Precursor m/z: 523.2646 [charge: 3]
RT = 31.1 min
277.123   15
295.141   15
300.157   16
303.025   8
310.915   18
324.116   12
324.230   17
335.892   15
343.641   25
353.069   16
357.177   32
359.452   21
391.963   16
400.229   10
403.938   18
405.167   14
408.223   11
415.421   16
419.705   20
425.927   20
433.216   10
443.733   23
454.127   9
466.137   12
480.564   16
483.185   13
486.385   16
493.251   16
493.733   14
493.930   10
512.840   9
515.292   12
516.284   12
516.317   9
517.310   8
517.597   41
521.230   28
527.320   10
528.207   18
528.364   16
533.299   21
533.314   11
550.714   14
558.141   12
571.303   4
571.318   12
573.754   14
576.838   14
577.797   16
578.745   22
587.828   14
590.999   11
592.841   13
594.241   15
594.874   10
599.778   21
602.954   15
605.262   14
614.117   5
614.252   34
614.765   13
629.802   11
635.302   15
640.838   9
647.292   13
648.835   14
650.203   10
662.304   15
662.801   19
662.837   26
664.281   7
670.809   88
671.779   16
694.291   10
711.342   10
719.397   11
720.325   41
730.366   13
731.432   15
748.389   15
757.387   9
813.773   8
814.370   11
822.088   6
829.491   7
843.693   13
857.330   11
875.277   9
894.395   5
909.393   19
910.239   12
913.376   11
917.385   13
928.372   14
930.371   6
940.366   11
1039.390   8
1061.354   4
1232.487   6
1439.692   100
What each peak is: 533.314 y5, 343.641 y6++, 857.330 y8, 928.372 y9, 521.230 y10++, 578.745 y11++, 670.809 y13++, 1439.692 y14, 480.564 y14+++, 527.320 b5, 711.342 b14++, 516.284 y5-NH3, 605.262 y12-H2O++, 662.304 y13-NH3++, 324.230 b3-NH3, 517.597 prec-NH3+++, 357.177 int. DIAG, 662.801 y13-NH3++ M+1
First choice: KVLADIAGNDPAAFK with a calcium ion in place of two protons (+37.947 Da); the site is not settled
Match probability: 90%
Measured neutral mass: 1566.772 Da

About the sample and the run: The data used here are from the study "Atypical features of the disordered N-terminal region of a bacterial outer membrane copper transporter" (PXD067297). This sample is of Caulobacter vibrioides NA1000 origin. Experimental condition: strain: NA1000; medium: PYE. The protein sample was treated with trypsin for digestion. Acquired on timsTOF Pro.